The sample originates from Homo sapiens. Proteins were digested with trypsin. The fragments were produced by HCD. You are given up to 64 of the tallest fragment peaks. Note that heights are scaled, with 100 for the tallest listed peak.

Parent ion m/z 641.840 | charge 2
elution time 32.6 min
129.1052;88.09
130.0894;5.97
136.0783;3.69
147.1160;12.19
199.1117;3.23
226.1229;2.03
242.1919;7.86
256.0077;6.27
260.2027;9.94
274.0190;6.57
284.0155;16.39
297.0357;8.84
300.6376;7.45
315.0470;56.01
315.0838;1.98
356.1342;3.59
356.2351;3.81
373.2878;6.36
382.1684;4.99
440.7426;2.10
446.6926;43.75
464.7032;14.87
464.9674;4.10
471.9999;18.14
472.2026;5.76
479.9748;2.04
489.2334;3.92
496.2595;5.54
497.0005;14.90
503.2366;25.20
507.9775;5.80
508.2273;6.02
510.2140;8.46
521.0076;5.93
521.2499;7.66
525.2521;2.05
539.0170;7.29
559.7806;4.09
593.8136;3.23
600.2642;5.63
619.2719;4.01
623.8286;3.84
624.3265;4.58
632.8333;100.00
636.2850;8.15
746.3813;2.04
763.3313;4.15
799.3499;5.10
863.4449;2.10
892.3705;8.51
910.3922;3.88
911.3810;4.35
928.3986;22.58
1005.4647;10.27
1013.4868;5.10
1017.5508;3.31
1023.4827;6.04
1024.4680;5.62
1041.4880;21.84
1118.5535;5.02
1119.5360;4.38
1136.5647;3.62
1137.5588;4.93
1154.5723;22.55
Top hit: QLLEYQTM(+15.99)LK
Assignment confidence: low
Neutral mass: 1281.665 Da
Assigned peaks: b8 1023.4827; b9 1136.5647; b8-H2O 1005.4647; b9-H2O 1118.5535; b9-NH3 1119.5360; precursor-H2O^2 632.8333; Y immonium 136.0783; b9 iso1 1137.5588